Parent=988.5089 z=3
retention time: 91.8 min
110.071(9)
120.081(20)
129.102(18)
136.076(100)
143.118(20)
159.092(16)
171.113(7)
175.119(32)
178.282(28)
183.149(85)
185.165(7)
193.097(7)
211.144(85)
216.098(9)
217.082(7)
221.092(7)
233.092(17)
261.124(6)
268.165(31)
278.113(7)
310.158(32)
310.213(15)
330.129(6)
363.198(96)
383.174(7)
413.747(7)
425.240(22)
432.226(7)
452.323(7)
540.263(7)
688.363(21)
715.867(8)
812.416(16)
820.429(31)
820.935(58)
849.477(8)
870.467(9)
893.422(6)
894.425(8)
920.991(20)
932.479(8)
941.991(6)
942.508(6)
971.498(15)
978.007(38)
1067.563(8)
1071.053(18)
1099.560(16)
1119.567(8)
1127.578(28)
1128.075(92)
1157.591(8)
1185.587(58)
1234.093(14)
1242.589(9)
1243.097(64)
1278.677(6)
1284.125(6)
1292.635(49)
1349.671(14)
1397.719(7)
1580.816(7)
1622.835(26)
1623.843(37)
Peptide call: GLPLVDDGGWNTVPISK[Biotin]GSRPIDTSR
How sure: tentative
Fragment annotation: 143.118 (a2), 159.092 (Imm-W), 171.113 (b2), 175.119 (y1), 268.165 (b3), 310.213 (int PLV), 330.129 (int VDD), 363.198 (y3), 425.240 (int PLVD), 540.263 (int PLVDD), 688.363 (y6), 820.429 (y13++), 820.935 (y13++ M+1), 971.498 (y9-NH3), 1127.578 (y19++), 1234.093 (y21-NH3++), 1242.589 (y21++), 1292.635 (b23-NH3++), 1622.835 (y13-NH3), 1623.843 (y13-NH3 M+1)

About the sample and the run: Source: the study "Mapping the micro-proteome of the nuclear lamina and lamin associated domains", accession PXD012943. Organism(s): Mus musculus. The proteins were cleaved with trypsin. Instrument used: LTQ Orbitrap. Fragmentation used: HCD.